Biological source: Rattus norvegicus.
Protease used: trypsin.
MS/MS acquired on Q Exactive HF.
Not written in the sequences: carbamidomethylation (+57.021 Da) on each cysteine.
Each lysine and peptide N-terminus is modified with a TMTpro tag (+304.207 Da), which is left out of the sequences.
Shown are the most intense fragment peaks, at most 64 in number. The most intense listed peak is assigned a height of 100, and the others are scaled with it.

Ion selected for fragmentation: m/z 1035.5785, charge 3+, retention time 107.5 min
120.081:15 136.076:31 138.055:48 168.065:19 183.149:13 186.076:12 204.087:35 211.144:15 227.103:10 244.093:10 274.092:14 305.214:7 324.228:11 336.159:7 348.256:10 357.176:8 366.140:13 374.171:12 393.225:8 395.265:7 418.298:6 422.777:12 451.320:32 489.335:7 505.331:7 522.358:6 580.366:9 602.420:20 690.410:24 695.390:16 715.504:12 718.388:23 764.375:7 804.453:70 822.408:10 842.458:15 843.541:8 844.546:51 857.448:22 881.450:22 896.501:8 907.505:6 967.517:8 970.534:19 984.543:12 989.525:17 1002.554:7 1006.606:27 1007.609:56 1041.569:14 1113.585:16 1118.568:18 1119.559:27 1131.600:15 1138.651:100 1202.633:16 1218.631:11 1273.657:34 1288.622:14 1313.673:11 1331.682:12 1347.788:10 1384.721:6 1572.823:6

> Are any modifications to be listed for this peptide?
No, nothing to report.

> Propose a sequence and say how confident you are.
1) LAIIEYMPLLAGQLGVEFFDEK - high

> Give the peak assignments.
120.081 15 F immonium
136.076 31 Y immonium
138.055 48 unknown
168.065 19 unknown
183.149 13 unknown
186.076 12 unknown
204.087 35 unknown
211.144 15 unknown
227.103 10 unknown
244.093 10 unknown
274.092 14 unknown
305.214 7 whole tag
324.228 11 internal PLL
336.159 7 unknown
348.256 10 unknown
357.176 8 unknown
366.140 13 unknown
374.171 12 unknown
393.225 8 unknown
395.265 7 internal PLLA
418.298 6 b1
422.777 12 unknown
451.320 32 y1
489.335 7 b2
505.331 7 unknown
522.358 6 unknown
580.366 9 y2
602.420 20 b3
690.410 24 unknown
695.390 16 y3
715.504 12 b4
718.388 23 unknown
764.375 7 unknown
804.453 70 unknown
822.408 10 unknown
842.458 15 y4
843.541 8 unknown
844.546 51 b5
857.448 22 unknown
881.450 22 unknown
896.501 8 unknown
907.505 6 unknown
967.517 8 unknown
970.534 19 unknown
984.543 12 unknown
989.525 17 y5
1002.554 7 unknown
1006.606 27 unknown
1007.609 56 b6
1041.569 14 unknown
1113.585 16 unknown
1118.568 18 y6
1119.559 27 unknown
1131.600 15 unknown
1138.651 100 b7
1202.633 16 unknown
1218.631 11 unknown
1273.657 34 unknown
1288.622 14 unknown
1313.673 11 unknown
1331.682 12 unknown
1347.788 10 unknown
1384.721 6 unknown
1572.823 6 y11

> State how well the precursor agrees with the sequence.
The calculated value is m/z 1035.5794, and the resulting error is -0.9 ppm.

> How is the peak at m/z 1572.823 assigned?
The peak at m/z 1572.823 is y11: the last 11 residues (GQLGVEFFDEK), charge 1+.

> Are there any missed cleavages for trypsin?
No.

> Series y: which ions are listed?
y1, y2, y3, y4, y5, y6 and y11.